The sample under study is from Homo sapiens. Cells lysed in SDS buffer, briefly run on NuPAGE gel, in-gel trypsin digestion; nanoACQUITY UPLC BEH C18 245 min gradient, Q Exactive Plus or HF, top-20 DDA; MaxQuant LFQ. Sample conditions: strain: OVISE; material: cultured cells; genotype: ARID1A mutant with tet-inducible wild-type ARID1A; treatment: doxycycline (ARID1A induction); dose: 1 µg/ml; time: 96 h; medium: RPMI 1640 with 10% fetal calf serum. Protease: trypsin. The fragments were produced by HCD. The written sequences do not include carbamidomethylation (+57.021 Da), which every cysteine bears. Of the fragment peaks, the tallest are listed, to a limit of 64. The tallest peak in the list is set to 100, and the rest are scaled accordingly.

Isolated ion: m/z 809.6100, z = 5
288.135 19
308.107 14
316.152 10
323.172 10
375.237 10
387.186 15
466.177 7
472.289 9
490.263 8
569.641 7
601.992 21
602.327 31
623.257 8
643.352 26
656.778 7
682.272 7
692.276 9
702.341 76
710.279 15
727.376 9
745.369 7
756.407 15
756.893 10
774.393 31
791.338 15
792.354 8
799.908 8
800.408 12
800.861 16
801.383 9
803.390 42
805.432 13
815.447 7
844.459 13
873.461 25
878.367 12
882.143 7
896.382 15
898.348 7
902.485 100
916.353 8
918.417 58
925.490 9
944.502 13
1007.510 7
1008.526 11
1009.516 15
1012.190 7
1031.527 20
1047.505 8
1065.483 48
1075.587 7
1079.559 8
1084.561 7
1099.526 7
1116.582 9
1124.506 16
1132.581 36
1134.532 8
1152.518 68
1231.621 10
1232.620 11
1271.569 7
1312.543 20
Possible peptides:
  GAHGEGNSVSLDFQNSLVSKPDPPPSQNKPATFRPPNR picked at isotope +1 [90%]
Modified residues: none | Elemental formula: C175H272N54O57 | Calculated monoisotopic mass: 4042.0045 Da | Intensity explained: 31% | Backbone bonds with an ion: 13 of 37 | Organism: Homo sapiens | Residues whose order the peaks leave open: G1-N7, V9-S10, N15-S16, L17-K20, P21-D22, S26-R38
Annotation:
288.135 19 none
308.107 14 none
316.152 10 int(SLD)
323.172 10 none
375.237 10 none
387.186 15 none
466.177 7 none
472.289 9 none
490.263 8 none
569.641 7 y(15)+++
601.992 21 y(16)+++
602.327 31 y(16)+++ 13C
623.257 8 b(7)
643.352 26 none
656.778 7 none
682.272 7 none
692.276 9 b(8)-H2O
702.341 76 none
710.279 15 b(8)
727.376 9 none
745.369 7 none
756.407 15 none
756.893 10 y(13)++
774.393 31 none
791.338 15 b(9)-H2O
792.354 8 b(16)-NH3++
799.908 8 none
800.408 12 none
800.861 16 b(16)++
801.383 9 none
803.390 42 none
805.432 13 y(14)++
815.447 7 none
844.459 13 none
873.461 25 none
878.367 12 b(10)-H2O
882.143 7 y(24)+++
896.382 15 b(10)
898.348 7 none
902.485 100 y(16)++
916.353 8 none
918.417 58 none
925.490 9 none
944.502 13 none
1007.510 7 none
1008.526 11 y(18)++
1009.516 15 none
1012.190 7 y(27)+++
1031.527 20 none
1047.505 8 none
1065.483 48 none
1075.587 7 none
1079.559 8 none
1084.561 7 none
1099.526 7 none
1116.582 9 none
1124.506 16 b(12)
1132.581 36 none
1134.532 8 none
1152.518 68 none
1231.621 10 none
1232.620 11 none
1271.569 7 b(13)
1312.543 20 none